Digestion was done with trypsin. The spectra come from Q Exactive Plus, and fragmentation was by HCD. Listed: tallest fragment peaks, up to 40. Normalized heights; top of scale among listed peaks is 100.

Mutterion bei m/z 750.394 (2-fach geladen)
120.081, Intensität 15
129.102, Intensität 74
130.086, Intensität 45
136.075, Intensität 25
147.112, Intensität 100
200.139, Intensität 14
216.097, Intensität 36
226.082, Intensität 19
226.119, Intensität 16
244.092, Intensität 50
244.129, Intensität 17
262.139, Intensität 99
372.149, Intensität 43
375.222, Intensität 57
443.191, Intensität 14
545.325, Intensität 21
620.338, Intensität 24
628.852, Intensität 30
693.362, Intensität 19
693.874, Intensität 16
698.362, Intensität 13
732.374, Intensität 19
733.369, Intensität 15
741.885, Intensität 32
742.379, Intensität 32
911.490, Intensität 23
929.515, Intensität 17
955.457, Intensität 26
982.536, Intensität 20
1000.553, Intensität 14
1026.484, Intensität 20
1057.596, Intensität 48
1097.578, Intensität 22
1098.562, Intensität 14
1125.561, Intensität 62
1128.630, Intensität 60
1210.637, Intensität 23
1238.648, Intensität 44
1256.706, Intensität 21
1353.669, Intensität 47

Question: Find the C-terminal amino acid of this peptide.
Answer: K, lysine.

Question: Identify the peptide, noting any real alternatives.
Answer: NEQAGAIRDAVLDK, very strong

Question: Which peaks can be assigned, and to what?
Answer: 129.102 y1-H2O, 130.086 y1-NH3, 147.112 y1, 216.097 a2, 226.082 b2-H2O, 244.092 b2, 244.129 y2-H2O, 262.139 y2, 372.149 b3, 375.222 y3, 443.191 b4, 545.325 y5, 620.338 y12-NH3++, 628.852 y12++, 693.362 y13++, 741.885 prec-NH3++, 955.457 b9, 1026.484 b10, 1057.596 y10, 1125.561 b11, 1128.630 y11, 1238.648 b12, 1256.706 y12, 1353.669 b13

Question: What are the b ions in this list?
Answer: b2, b3, b4, b9, b10, b11, b12 and b13.

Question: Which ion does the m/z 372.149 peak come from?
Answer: What appears at m/z 372.149 is b3, namely the first 3 residues (NEQ), charge 1+.